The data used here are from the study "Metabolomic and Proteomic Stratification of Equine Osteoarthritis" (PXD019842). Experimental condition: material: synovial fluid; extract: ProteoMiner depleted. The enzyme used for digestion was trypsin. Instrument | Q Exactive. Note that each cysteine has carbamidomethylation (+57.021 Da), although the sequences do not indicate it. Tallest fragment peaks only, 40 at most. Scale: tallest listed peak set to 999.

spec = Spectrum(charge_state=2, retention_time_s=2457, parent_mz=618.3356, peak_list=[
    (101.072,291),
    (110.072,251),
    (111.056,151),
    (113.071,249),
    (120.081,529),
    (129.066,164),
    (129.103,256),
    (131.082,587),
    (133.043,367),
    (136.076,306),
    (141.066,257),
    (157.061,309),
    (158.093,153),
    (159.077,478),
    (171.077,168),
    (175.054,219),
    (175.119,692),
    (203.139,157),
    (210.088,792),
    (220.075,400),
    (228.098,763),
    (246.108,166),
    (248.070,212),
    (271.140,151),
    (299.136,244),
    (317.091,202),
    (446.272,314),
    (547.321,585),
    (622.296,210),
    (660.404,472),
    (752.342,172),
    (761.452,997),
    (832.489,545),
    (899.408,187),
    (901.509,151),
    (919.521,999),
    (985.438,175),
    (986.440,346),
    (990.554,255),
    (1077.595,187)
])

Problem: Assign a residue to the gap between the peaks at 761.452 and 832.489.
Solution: Observed difference: 71.037. Matching residue: alanine (A). Residue mass: 71.037.

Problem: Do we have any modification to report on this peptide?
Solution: No modifications to list.

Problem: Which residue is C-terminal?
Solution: That is arginine (R).

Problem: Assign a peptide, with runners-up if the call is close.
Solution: GTSASATLTGLTR
Posterior probability: 0.99
Alternatives: none

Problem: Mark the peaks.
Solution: 131.082 [a2], 141.066 [b2-H2O], 158.093 [y1-NH3], 159.077 [b2], 175.119 [y1], 228.098 [b3-H2O], 246.108 [b3], 299.136 [b4-H2O], 446.272 [y4], 547.321 [y5], 660.404 [y6], 761.452 [y7], 832.489 [y8], 901.509 [y9-H2O], 919.521 [y9], 990.554 [y10], 1077.595 [y11]

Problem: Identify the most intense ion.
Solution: Identity of m/z 919.521: y9 - the last 9 residues (SATLTGLTR), charge 1+.

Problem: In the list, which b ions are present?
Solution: b2 and b3.